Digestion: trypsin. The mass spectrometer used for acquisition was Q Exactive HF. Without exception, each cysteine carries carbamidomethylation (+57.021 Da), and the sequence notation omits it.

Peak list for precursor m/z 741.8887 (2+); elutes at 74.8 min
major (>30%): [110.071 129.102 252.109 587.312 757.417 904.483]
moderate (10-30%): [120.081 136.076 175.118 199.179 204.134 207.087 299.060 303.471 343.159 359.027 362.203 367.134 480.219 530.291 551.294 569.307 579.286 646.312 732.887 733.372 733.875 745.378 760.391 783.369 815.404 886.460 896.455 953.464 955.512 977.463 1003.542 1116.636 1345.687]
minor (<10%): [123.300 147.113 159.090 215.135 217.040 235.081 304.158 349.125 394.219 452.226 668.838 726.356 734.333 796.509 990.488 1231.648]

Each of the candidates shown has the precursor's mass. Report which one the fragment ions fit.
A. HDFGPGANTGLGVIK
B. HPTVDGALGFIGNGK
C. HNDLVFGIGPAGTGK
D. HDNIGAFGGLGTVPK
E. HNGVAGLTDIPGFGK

Best fit: C

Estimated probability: 99%
Fragment ions: y1 +K (147.113); y2 +G (204.134); y4 +GT (362.203); y6 +PA (530.291); y7 +G (587.312); y9 +GI (757.417); y10 +F (904.483); y11 +V (1003.542); y12 +L (1116.636); y13 +D (1231.648); y14 +N (1345.687); b2 +HN (252.109); b3 +D (367.134); b4 +L (480.219); b5 +V (579.286); b6 +F (726.356); b7 +G (783.369); b8 +I (896.455); b14^2 (668.838); y1-18 (129.102); y7-18 (569.307); b2-17 (235.081); b3-18 (349.125); a4 (452.226); a5 (551.294); p-18^2 (732.887); p-17^2 (733.372); int. NDL (343.159); immonium H (110.071); immonium F (120.081); p-17^2 M+1 (733.875)